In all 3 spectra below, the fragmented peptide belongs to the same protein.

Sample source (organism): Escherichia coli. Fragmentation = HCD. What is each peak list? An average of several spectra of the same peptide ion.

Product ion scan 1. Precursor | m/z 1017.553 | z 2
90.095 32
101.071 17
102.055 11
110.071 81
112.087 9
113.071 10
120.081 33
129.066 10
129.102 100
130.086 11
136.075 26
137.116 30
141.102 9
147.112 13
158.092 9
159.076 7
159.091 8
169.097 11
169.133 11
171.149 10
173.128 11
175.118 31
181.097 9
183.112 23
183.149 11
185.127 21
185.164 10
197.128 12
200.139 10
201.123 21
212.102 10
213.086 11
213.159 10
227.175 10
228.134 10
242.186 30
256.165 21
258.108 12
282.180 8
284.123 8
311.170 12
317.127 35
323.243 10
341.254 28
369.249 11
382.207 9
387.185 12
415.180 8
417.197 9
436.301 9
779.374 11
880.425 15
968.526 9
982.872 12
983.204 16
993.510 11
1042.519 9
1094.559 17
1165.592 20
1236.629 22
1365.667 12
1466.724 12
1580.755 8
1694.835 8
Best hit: LKVLNTEAATLTSQFNQR
Reliability: almost certain
Identified fragments:
| m/z | ion |
|---|---|
| 101.07 | imm. Q |
| 102.06 | imm. E |
| 112.09 | imm. R-NH3 |
| 120.08 | imm. F |
| 158.09 | y1-NH3 |
| 175.12 | y1 |
| 242.19 | b2 |
| 323.24 | b3-H2O |
| 341.25 | b3 |
| 779.37 | y6 |
| 880.43 | y7 |
| 993.51 | y8 |
| 1094.56 | y9 |
| 1165.59 | y10 |
| 1236.63 | y11 |
| 1365.67 | y12 |
| 1466.72 | y13 |
| 1580.76 | y14 |

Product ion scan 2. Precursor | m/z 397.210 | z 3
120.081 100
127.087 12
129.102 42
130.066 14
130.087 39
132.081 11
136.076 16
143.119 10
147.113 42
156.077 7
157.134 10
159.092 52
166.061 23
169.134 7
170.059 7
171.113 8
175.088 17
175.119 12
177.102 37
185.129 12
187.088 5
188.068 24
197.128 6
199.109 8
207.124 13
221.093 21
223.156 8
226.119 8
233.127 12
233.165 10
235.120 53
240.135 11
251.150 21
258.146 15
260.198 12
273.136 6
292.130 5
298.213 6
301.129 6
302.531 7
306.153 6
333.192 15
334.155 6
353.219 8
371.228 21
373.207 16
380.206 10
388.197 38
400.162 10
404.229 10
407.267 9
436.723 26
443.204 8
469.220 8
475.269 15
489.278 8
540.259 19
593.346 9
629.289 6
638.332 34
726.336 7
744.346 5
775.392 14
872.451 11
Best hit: LGFPHYAAWK
Reliability: almost certain
Identified fragments:
| m/z | ion |
|---|---|
| 120.08 | imm. F |
| 129.10 | y1-H2O |
| 130.09 | y1-NH3 |
| 136.08 | imm. Y |
| 143.12 | a2 |
| 147.11 | y1 |
| 159.09 | imm. W |
| 171.11 | b2 |
| 207.12 | int PH-CO |
| 235.12 | int PH |
| 273.14 | int HY-CO |
| 301.13 | int HY |
| 333.19 | y2 |
| 388.20 | y6++ |
| 404.23 | y3 |
| 436.72 | y7++ |
| 443.20 | int HYAA |
| 469.22 | int PHYA |
| 475.27 | y4 |
| 540.26 | int PHYAA |
| 638.33 | y5 |
| 726.34 | int PHYAAW |
| 775.39 | y6 |
| 872.45 | y7 |

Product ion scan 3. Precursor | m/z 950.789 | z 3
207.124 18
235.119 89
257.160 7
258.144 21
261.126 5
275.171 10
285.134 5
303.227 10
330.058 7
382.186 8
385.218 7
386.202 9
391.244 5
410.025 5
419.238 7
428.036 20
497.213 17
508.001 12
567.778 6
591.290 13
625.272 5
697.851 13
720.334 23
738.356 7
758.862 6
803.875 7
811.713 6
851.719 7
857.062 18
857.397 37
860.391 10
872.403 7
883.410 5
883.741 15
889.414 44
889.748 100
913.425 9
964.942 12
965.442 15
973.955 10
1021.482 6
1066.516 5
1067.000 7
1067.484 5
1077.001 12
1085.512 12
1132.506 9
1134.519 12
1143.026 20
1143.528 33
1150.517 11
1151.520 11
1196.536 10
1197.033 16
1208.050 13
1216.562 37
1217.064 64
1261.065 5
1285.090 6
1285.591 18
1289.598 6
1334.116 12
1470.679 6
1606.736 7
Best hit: LAPHFDQIANHHYRPAFDEGMQQK
Reliability: almost certain
Identified fragments:
| m/z | ion |
|---|---|
| 257.16 | y2-H2O |
| 258.14 | y2-NH3 |
| 275.17 | y2 |
| 382.19 | int PHF |
| 385.22 | y3-H2O |
| 386.20 | y3-NH3 |
| 391.24 | a4 |
| 419.24 | b4 |
| 497.21 | int PHFD |
| 591.29 | y5 |
| 625.27 | int PHFDQ |
| 720.33 | y6 |
| 738.36 | int PHFDQI |
| 803.88 | y13++ |
| 857.06 | y21+++ |
| 857.40 | y21+++ 13C |
| 872.40 | y14++ |
| 889.41 | y22+++ |
| 889.75 | y22+++ 13C |
| 964.94 | y16++ |
| 965.44 | y16++ 13C |
| 1021.48 | y17++ |
| 1077.00 | y18-NH3++ |
| 1085.51 | y18++ |
| 1132.51 | y10-H2O |
| 1134.52 | y19-NH3++ |
| 1143.03 | y19++ |
| 1143.53 | y19++ 13C |
| 1150.52 | y10 |
| 1151.52 | y10 13C |
| 1208.05 | y20-NH3++ |
| 1216.56 | y20++ |
| 1217.06 | y20++ 13C |
| 1285.09 | y21++ |
| 1289.60 | y11-NH3 |
| 1606.74 | y13 |

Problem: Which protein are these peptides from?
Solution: Dipeptidyl carboxypeptidase (dcp, P24171).

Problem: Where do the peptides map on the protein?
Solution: LAPHFDQIANHHYRPAFDEGMQQK (16-39), LKVLNTEAATLTSQFNQR (158-175), LGFPHYAAWK (276-285).

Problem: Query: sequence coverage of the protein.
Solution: 52 of 681 residues (8%).